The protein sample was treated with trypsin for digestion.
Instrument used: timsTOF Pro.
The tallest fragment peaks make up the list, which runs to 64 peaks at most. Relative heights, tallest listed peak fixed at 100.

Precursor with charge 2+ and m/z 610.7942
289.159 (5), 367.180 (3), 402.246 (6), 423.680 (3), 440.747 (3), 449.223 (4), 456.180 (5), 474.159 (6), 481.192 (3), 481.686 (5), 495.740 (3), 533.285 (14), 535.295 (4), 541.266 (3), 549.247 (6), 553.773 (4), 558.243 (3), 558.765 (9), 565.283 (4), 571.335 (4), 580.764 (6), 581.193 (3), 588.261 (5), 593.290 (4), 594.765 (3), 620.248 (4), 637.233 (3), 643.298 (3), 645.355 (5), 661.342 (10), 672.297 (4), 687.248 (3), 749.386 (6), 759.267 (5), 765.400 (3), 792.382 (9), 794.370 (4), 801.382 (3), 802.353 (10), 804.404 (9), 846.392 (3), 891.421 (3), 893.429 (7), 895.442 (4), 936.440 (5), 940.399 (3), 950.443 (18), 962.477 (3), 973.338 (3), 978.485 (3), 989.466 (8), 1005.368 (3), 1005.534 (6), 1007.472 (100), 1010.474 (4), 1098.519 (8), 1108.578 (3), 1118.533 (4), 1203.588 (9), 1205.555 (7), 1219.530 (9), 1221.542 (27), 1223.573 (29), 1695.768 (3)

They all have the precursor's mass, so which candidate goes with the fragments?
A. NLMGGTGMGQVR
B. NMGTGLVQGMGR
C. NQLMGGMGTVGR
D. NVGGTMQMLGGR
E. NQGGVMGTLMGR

D, NVGGTMQMLGGR. Matches among the b and y ions: 2 for A, 3 for B, 3 for C, 9 for D and 3 for E.

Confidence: 99%
Ions assigned: [(289.159, "y3"), (402.246, "y4"), (533.285, "y5"), (661.342, "y6"), (792.382, "y7"), (893.429, "y8"), (950.443, "y9"), (1007.472, "y10"), (553.773, "y11 2+")]